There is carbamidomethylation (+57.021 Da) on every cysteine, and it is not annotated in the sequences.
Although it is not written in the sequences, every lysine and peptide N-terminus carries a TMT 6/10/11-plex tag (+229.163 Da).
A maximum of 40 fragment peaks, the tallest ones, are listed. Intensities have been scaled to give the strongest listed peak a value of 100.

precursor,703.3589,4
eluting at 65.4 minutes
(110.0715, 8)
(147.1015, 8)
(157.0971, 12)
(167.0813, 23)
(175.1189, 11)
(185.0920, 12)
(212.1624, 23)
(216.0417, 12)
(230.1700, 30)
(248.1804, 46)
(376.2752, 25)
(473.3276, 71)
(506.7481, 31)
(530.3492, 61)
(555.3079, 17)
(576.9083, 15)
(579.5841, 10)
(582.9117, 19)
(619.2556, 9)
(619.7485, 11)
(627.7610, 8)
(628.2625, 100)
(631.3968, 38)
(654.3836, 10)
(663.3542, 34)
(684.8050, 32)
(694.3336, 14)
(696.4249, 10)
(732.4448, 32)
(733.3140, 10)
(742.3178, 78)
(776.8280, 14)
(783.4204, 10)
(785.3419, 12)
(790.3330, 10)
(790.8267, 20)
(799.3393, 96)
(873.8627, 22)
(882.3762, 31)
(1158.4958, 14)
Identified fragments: 110.0715 (imm(H)); 157.0971 (internal-PS-CO); 167.0813 (internal-PS-H2O); 185.0920 (internal-PS); 216.0417 (imm(Y(ph))); 230.1700 (intact tag); 376.2752 (y1); 473.3276 (y2); 506.7481 (b7^2); 530.3492 (y3); 555.3079 (b3); 619.2556 (b8-H2O^2); 619.7485 (b8-NH3^2); 628.2625 (b8^2); 631.3968 (y4); 684.8050 (b9^2); 732.4448 (y5); 733.3140 (b10-H2O^2); 742.3178 (b10^2); 783.4204 (b5); 790.3330 (b11-H2O^2); 790.8267 (b11-NH3^2); 799.3393 (b11^2); 882.3762 (b13-H2O^2)
Peptide matches:
* TSHVENDY(+79.97)IDNPSLALTTGPK, confident, 99%
Modified residues: phosphorylation on Y8
Chemical formula: C114[13C]8H195N28[15N]2O43P
Share of listed intensity explained: 74%
Protein: Protein sprouty homolog 4 (SPRY4, Q9C004)
Protein positions: 45-65
Residues whose order the peaks leave open: T1-H3, V4-E5, N6-D7, P12-L16

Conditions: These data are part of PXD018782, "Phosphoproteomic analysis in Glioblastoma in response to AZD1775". Species of origin: Homo sapiens. Digestion protease: trypsin. Peptides were fragmented with HCD.